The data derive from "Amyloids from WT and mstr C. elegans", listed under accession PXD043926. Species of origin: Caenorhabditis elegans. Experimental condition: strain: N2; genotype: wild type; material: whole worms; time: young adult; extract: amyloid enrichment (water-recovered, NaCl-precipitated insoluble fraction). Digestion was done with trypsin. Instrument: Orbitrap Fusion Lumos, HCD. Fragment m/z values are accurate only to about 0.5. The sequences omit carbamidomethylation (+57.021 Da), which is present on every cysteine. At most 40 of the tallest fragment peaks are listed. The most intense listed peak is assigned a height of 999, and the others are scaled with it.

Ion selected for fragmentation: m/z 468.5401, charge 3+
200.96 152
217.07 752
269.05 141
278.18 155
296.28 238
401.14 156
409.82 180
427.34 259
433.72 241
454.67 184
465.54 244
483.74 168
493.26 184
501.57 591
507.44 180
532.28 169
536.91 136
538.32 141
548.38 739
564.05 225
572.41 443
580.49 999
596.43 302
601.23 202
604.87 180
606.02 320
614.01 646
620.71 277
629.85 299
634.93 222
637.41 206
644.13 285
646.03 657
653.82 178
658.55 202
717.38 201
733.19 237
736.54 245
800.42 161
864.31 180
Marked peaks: 217.07 is a2 | 278.18 is y2 | 501.57 is y8^2+ | 536.91 is y9^2+ | 564.05 is b10^2+ | 580.49 is y10^2+ | 596.43 is y5 | 646.03 is y11^2+ | 733.19 is y6 | 864.31 is y7
Top hit: LMSAHMHM[+15.9949]GNMK
How sure: tentative
Other possibilities: LMSAHMHMGNM[+15.9949]K - doubtful; LM[+15.9949]SAHMHMGNMK - doubtful
The peaks do not settle the modification site.
Measured neutral mass: 1402.598 Da